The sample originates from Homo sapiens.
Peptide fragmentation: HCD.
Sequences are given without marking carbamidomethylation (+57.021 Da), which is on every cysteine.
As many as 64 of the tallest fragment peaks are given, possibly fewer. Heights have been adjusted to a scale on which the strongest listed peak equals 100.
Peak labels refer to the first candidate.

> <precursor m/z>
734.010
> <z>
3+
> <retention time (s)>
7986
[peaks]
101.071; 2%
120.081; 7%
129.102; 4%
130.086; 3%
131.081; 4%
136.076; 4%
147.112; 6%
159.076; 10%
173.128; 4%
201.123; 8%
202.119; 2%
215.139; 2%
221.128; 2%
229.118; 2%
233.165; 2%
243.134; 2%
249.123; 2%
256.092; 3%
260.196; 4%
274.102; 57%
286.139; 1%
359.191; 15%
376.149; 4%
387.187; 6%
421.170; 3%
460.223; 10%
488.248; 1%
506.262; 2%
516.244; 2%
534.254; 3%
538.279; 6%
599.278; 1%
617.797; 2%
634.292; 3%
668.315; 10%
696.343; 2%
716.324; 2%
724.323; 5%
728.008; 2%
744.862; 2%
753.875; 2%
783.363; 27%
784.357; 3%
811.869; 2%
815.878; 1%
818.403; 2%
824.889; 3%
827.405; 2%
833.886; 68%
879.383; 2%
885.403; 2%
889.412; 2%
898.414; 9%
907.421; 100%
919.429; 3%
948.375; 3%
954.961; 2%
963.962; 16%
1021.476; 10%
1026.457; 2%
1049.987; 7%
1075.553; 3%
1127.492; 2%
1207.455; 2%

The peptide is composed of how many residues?
Peptide length = 19 residues.

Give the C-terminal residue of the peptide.
C, cysteine.

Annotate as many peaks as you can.
634.292: y5+, 460.223: y7++, 617.797: y10++, 668.315: y11++, 783.363: y13++, 833.886: y14++, 907.421: y15++, 963.962: y16++, 1021.476: y17++, 1049.987: y18++, 159.076: b2+, 274.102: b3+, 387.187: b4+, 534.254: b5+, 724.323: y12-NH3++, 898.414: y15-H2O++, 954.961: y16-H2O++, 256.092: b3-H2O+, 516.244: b5-H2O+, 131.081: a2+, 359.191: a4+, 506.262: a5+, 728.008: precursor-H2O+++, 173.128: int. SI-CO, 201.123: int. SI, 221.128: int. FT-CO, 229.118: int. DI, 249.123: int. FT, 286.139: int. GDI, 120.081: imm F

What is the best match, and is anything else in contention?
TGDIFTTETSIDREGLREC
ID confidence: confident
Alternatives: none found

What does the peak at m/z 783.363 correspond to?
The ion at m/z 783.363 is y13++, corresponding to the last 13 residues (TETSIDREGLREC), charge 2+.

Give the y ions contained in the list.
y5, y7, y10, y11, y13, y14, y15, y16, y17 and y18.

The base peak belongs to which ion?
m/z 907.421: y15++, the last 15 residues (FTTETSIDREGLREC), charge 2+.